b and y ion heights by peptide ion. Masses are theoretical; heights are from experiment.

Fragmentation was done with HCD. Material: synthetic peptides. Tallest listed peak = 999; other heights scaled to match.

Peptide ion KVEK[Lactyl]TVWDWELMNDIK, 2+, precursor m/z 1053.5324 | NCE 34
147.113 497 y1
228.171 169 b2
260.197 697 y2
357.213 265 b3
375.224 195 y3
489.267 672 y4
557.329 428 b4
620.307 667 y5
658.377 223 b5
733.391 523 y6
757.445 604 b6
862.434 426 y7
923.938 112 b14++
943.525 149 b7
989.485 160 y15++
1048.513 610 y8
1058.552 550 b8
1163.540 630 y9
1244.631 164 b9
1349.620 999 y10
1373.674 509 b10
1448.688 463 y11
1486.758 189 b11
1549.736 523 y12
1846.868 211 b14
1878.894 173 y14

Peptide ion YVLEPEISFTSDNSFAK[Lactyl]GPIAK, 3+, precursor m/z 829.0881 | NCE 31
147.113 341 y1
218.150 377 y2
263.139 983 b2
331.234 25 y3
343.216 69 y6++
376.223 351 b3
378.734 53 y7++
428.287 438 y4
485.308 999 y5
505.266 326 b4
602.318 94 b5
610.320 148 y11++
685.424 490 y6
704.359 31 y13++
731.361 108 b6
756.461 707 y7
821.410 46 y15++
844.445 142 b7
903.530 368 y8
931.477 37 b8
942.473 14 y17++
990.562 592 y9
990.999 35 y18++
1078.546 41 b9
1104.605 83 y10
1161.597 25 y21++
1219.632 188 y11
1306.664 55 y12
1381.652 7 b12
1407.711 92 y13
1554.780 43 y14
1582.727 6 b14
1641.812 31 y15
1729.796 5 b15
1800.833 13 b16
1980.991 3 y18

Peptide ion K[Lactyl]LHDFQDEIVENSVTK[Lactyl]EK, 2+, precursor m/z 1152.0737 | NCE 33
147.113 232 y1
276.155 253 y2
314.207 254 b2
451.266 639 b3
476.271 589 y3
566.293 570 b4
577.319 999 y4
713.362 442 b5
877.463 371 y7
995.474 400 y16++
1006.505 664 y8
1085.490 608 b8
1105.573 596 y9
1198.574 585 b9
1462.727 460 y12

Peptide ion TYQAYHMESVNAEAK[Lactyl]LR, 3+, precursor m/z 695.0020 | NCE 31
175.119 999 y1
265.118 190 b2
288.203 201 y2
393.177 79 b3
437.243 60 y7++
464.214 157 b4
488.319 202 y3
556.229 33 b9++
559.356 633 y4
594.815 42 y10++
660.335 16 y11++
662.785 43 b11++
688.399 698 y5
698.304 121 b12++
728.864 247 y12++
759.436 289 y6
810.396 42 y13++
845.914 81 y14++
873.479 820 y7
895.377 223 b7
909.944 26 y15++
972.547 110 y8
991.475 33 y16++
1024.419 37 b8
1111.451 162 b9
1188.622 164 y10
1210.520 71 b10
1319.662 110 y11

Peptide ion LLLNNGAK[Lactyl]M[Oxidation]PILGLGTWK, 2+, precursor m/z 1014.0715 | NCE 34
147.113 196 y1
227.175 526 b2
333.192 253 y2
340.259 77 b3
434.240 121 y3
491.261 416 y4
604.345 139 y5
661.367 602 y6
774.451 420 y7
887.535 62 y8
984.588 999 y9
1131.623 228 y10
1331.739 86 y11
1402.776 48 y12
1459.798 41 y13
1573.841 56 y14

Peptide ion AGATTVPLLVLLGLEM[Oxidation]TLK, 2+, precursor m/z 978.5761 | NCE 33
129.066 253 b2
147.113 696 y1
200.103 226 b3
301.151 465 b4
402.198 210 b5
501.267 87 b6
508.280 172 y4
637.323 160 y5
750.407 126 y6
807.428 567 y7
920.512 286 y8
1033.596 320 y9
1132.665 287 y10
1455.885 999 y13